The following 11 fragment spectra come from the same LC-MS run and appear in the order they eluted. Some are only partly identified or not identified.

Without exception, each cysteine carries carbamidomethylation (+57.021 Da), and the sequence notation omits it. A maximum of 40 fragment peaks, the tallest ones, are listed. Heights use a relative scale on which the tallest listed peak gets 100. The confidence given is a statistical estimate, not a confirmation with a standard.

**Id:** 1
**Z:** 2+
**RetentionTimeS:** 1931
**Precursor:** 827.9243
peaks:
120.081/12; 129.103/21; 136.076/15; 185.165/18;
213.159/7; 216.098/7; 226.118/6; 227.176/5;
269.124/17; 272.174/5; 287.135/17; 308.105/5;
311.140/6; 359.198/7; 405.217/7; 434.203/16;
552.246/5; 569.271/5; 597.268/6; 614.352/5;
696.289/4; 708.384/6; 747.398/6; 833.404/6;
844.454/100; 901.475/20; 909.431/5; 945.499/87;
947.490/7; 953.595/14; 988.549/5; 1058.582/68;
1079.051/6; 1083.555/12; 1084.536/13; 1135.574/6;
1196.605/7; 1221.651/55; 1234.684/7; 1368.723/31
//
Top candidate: ASQFYITPSTSLSPR, probability 0.99
PTMs: none
Monoisotopic mass: 1653.8362 Da
Error: -1.3 ppm
Protein's organism: Homo sapiens
Labelled peaks: immonium F at 120.081, immonium Y at 136.076, int(SQ) at 216.098, b3-H2O at 269.124, y2 at 272.174, b3 at 287.135, int(FY) at 311.140, y3 at 359.198, b4 at 434.203, a5 at 569.271, b5 at 597.268, y7 at 747.398, y8 at 844.454, y9 at 945.499, y10 at 1058.582, y11 at 1221.651, y12 at 1368.723

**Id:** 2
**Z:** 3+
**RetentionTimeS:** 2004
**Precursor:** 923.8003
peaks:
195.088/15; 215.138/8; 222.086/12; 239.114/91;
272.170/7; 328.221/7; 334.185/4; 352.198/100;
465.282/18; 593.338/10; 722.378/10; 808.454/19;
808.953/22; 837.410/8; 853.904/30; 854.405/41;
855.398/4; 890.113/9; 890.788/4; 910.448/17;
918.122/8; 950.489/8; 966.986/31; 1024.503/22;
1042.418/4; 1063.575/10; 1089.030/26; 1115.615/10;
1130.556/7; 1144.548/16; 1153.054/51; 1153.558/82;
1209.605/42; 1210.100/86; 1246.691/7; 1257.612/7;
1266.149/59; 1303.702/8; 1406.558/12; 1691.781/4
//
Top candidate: THLIQEDILPYCRPTFPTSNNPR, probability 0.90
PTMs: only the fixed ones
Monoisotopic mass: 2768.3704 Da
Error: +3.1 ppm
Protein's organism: Homo sapiens
Labelled peaks: b2 at 239.114, y2 at 272.170, b3-H2O at 334.185, b3 at 352.198, b4 at 465.282, b5 at 593.338, b6 at 722.378, b7 at 837.410, y14++ at 853.904, y14++ iso1 at 854.405, y22+++ at 890.113, y15++ at 910.448, parent-NH3+++ at 918.122, b8 at 950.489, y16++ at 966.986, y17++ at 1024.503, b9 at 1063.575, y18++ at 1089.030, y10 at 1130.556, y19-NH3++ at 1144.548, y19++ at 1153.054, y19++ iso1 at 1153.558, y20++ at 1209.605, y20++ iso1 at 1210.100, y21-NH3++ at 1257.612, y21++ at 1266.149

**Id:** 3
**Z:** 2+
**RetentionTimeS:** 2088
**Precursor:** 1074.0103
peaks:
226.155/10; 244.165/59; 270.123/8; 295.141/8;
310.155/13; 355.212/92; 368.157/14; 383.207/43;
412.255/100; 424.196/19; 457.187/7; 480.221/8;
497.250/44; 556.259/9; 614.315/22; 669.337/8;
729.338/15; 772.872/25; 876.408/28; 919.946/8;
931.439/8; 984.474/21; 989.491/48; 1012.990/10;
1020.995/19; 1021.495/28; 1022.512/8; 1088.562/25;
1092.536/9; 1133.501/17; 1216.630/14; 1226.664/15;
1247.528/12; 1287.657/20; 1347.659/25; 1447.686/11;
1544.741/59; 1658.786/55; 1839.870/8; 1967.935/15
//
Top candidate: (+42.01)-M(+15.99)WINPCAQVIFDSDPAPK, probability 0.90
PTMs: acetylation on the N-terminus and oxidation on M1
Monoisotopic mass: 2145.9863 Da
Error: +9.2 ppm
Protein's organism: Homo sapiens
Labelled peaks: y2-H2O at 226.155, y2 at 244.165, y4 at 412.255, int(PCAQ) at 457.187, y6 at 614.315, int(PCAQVI) at 669.337, y7 at 729.338, y14++ at 772.872, y8 at 876.408, y9 at 989.491, y10 at 1088.562, y11 at 1216.630, y12 at 1287.657, y13 at 1447.686, y14 at 1544.741, y15 at 1658.786

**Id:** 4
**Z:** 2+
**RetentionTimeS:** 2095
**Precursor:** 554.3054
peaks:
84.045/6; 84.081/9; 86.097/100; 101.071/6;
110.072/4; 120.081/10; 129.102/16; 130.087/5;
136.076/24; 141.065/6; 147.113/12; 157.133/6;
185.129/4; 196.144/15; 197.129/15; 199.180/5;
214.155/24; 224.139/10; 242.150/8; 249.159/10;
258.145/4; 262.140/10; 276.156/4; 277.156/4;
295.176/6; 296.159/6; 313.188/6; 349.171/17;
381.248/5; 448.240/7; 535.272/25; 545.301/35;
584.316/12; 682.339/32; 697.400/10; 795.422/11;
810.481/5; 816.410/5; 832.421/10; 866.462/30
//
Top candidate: QLALFSVSDK, probability 0.99
PTMs: none
Monoisotopic mass: 1106.5972 Da
Error: -0.8 ppm
Protein's organism: Homo sapiens
Labelled peaks: immonium Q-NH3 at 84.045, immonium K-NH3 at 84.081, immonium L/I at 86.097, a1 at 101.071, immonium F at 120.081, y1-H2O at 129.102, y1-NH3 at 130.087, y1 at 147.113, int(LA-CO) at 157.133, int(LA) at 185.129, a2 at 214.155, b2-H2O at 224.139, b2 at 242.150, y2 at 262.140, b3-H2O at 295.176, b3-NH3 at 296.159, b3 at 313.188, y3 at 349.171, y4 at 448.240, y5 at 535.272, parent-H2O++ at 545.301, y6 at 682.339, y7 at 795.422, y8 at 866.462

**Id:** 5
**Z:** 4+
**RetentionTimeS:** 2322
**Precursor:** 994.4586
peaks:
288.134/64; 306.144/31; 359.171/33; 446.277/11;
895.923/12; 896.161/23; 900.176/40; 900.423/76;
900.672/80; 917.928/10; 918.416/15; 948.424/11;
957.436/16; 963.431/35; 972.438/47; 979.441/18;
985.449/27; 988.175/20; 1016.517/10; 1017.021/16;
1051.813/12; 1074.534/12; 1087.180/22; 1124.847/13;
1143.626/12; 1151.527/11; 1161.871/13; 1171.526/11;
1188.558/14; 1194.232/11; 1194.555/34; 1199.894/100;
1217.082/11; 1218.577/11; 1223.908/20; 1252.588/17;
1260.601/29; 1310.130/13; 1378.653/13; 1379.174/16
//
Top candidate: AFSAPQNSESQ(+0.98)AHVSGGGDDSSRPTVWYHETLEWLK, probability 0.50 or AFSAPQNSESQAHVSGGGDDSSRPTVWYHETLEWLK at M+1, probability 0.15 or AFSAPQN(+0.98)SESQAHVSGGGDDSSRPTVWYHETLEWLK, probability 0.15 or AFSAPQ(+0.98)NSESQAHVSGGGDDSSRPTVWYHETLEWLK, probability 0.05
Protein's organism: Homo sapiens
Labelled peaks for the leading candidate: b3-H2O at 288.134, b3 at 306.144, b4-H2O at 359.171, y3 at 446.277, y16++ at 1016.517, y16++ iso1 at 1017.021, y29+++ at 1087.180, y19-NH3++ at 1151.527, y20++ at 1188.558, y21++ at 1217.082, y33+++ at 1223.908, y22++ at 1260.601, y23++ at 1310.130, y24++ at 1378.653

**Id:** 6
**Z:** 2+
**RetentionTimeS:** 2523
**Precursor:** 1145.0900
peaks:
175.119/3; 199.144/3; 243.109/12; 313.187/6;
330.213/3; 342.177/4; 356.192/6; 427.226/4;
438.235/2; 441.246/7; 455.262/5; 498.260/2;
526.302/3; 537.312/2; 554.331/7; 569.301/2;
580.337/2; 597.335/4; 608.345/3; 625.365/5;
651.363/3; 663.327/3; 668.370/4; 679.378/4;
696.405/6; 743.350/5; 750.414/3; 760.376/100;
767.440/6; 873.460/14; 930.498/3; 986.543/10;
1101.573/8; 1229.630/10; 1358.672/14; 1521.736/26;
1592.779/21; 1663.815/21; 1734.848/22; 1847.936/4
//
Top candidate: VVNQLAAAYEQDLLPGGCTLR at M+1, probability 0.90
PTMs: only the fixed ones
Monoisotopic mass: 2287.1631 Da
Protein's organism: Homo sapiens
Labelled peaks: y1 at 175.119, b2 at 199.144, int(NQ) at 243.109, b3 at 313.187, int(VNQ) at 342.177, int(NQL) at 356.192, b4 at 441.246, int(VNQL) at 455.262, b5 at 554.331, b6-NH3 at 608.345, b6 at 625.365, y6 at 663.327, b7-NH3 at 679.378, b7 at 696.405, y7-NH3 at 743.350, b8-NH3 at 750.414, y7 at 760.376, b8 at 767.440, y8 at 873.460, b9 at 930.498, y9 at 986.543, y10 at 1101.573, y11 at 1229.630, y12 at 1358.672, y13 at 1521.736, y14 at 1592.779, y15 at 1663.815, y16 at 1734.848, y17 at 1847.936

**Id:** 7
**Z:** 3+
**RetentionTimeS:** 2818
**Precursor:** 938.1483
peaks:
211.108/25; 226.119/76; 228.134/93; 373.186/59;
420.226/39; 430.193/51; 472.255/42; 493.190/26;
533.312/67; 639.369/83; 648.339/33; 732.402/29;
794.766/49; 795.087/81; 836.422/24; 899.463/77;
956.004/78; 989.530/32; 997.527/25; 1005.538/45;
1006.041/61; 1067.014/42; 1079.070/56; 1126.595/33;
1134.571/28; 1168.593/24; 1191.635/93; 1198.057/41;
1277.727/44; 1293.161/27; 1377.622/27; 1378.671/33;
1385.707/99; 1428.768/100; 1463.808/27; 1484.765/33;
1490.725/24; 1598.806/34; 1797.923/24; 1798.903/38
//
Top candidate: LNSDPQFVLAQNVGTTHDLLDICLK at M+1, probability 0.90
PTMs: only the fixed ones
Monoisotopic mass: 2810.4273 Da
Protein's organism: Homo sapiens
Labelled peaks: b2-NH3 at 211.108, int(PQ) at 226.119, b2 at 228.134, int(PQF) at 373.186, y3 at 420.226, b4 at 430.193, int(PQFV) at 472.255, y4 at 533.312, y5 at 648.339, y16++ at 899.463, y17++ at 956.004, y8 at 989.530, y18++ at 1005.538, y18++ iso1 at 1006.041, y19++ at 1079.070, y9 at 1126.595, y21++ at 1191.635, y12 at 1385.707, y13 at 1484.765, y14 at 1598.806, y16 at 1797.923

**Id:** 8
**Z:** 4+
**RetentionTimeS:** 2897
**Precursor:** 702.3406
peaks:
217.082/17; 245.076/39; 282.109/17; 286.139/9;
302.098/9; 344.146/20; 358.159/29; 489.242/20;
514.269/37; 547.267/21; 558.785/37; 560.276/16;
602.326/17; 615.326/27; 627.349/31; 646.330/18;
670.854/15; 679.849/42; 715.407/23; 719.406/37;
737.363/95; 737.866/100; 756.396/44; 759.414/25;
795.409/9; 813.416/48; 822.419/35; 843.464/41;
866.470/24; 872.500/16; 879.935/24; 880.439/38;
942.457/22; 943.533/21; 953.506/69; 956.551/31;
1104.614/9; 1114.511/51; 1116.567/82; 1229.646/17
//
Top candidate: (+42.01)-MVM(+15.99)ISLEGEDGLDEIYSFSESLRK, probability 0.50 or (+42.01)-M(+15.99)VMISLEGEDGLDEIYSFSESLRK, probability 0.40
Protein's organism: Homo sapiens
Labelled peaks for the leading candidate: int(SE) at 217.082, int(ED) at 245.076, int(DGL) at 286.139, int(GED) at 302.098, int(LDE) at 358.159, y9++ at 558.785, y10++ at 615.326, y11-H2O++ at 670.854, y11++ at 679.849, y6 at 719.406, y12++ at 737.363, y12++ iso1 at 737.866, y14-H2O++ at 813.416, y14++ at 822.419, y7 at 866.470, y15++ at 879.935, y15++ iso1 at 880.439, y8 at 953.506, y9 at 1116.567, y10 at 1229.646

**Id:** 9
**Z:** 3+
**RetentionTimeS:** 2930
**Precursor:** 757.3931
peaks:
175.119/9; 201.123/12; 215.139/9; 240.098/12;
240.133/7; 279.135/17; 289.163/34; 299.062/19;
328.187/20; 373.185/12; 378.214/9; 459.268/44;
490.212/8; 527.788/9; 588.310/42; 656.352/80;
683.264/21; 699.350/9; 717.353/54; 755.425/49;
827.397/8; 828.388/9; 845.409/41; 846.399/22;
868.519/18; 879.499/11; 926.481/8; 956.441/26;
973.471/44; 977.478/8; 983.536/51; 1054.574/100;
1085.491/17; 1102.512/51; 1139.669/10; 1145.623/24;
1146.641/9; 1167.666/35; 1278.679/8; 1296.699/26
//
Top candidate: RTPMGIVLDALEQQEEGINR at M+1, probability 0.90
PTMs: none
Monoisotopic mass: 2268.1532 Da
Protein's organism: Homo sapiens
Labelled peaks: y1 at 175.119, y2 at 289.163, int(VLD) at 328.187, b7++ at 378.214, y4 at 459.268, b10++ at 527.788, y5 at 588.310, b6 at 656.352, y6 at 717.353, b7 at 755.425, y7-H2O at 827.397, y7-NH3 at 828.388, y7 at 845.409, y8-NH3 at 956.441, y8 at 973.471, b9 at 983.536, b10 at 1054.574, y9-NH3 at 1085.491, y9 at 1102.512, a11 at 1139.669, b11 at 1167.666, b12-H2O at 1278.679, b12 at 1296.699

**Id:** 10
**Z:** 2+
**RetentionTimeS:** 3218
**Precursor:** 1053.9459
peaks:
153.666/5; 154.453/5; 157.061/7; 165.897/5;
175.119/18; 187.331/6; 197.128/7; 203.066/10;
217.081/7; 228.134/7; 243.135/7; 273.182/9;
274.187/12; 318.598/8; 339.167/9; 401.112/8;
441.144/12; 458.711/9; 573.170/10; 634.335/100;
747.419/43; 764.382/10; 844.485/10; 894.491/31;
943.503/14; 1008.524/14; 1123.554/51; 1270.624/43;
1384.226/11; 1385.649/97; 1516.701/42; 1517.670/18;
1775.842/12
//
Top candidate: SDESGNMDFDNFISCLVR at M+1, probability 0.75 or SDESGN(+0.98)MDFDNFISCLVR, probability 0.15
Protein's organism: Homo sapiens
Labelled peaks for the leading candidate: y1 at 175.119, b2 at 203.066, int(ES) at 217.081, y2 at 274.187, b6-NH3 at 573.170, y5 at 634.335, y6 at 747.419, y7 at 894.491, y8 at 1008.524, y9 at 1123.554, y10 at 1270.624, y11 at 1385.649, y12 at 1516.701

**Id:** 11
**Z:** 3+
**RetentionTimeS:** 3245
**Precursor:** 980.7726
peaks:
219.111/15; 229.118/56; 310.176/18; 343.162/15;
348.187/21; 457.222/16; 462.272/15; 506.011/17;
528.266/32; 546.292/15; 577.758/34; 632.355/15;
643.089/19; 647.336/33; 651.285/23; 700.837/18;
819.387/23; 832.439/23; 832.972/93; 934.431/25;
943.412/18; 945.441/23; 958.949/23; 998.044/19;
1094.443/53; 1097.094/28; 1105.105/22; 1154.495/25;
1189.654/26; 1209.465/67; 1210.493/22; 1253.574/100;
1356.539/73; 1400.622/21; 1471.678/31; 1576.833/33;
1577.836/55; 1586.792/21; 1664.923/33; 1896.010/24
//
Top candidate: VELSDHVCDVVFALFDCDGN(+0.98)GELSNK, probability 0.90
PTMs: deamidation on N20
Monoisotopic mass: 2939.2953 Da
Error: +0.2 ppm
Protein's organism: Homo sapiens
Labelled peaks: int(FA) at 219.111, b2 at 229.118, y3 at 348.187, b10++ at 577.758, y6 at 647.336, b12++ at 700.837, y8 at 819.387, y17-H2O++ at 934.431, y10 at 1094.443, b10 at 1154.495, y11 at 1209.465, b11 at 1253.574, y12 at 1356.539, b13 at 1471.678

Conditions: Derived from Homo sapiens. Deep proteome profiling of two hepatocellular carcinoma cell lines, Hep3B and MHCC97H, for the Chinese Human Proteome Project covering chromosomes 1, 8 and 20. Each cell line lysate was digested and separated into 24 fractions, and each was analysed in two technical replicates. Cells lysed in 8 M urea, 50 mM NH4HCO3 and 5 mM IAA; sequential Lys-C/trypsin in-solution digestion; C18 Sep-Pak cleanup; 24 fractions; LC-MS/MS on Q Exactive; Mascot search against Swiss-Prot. Experimental condition: run type: fraction series; strain: MHCC97H; material: cells; health: hepatocellular carcinoma; method: Q Exactive, data-dependent LC-MS/MS; fraction: fraction 11. Note that fragmentation was by HCD.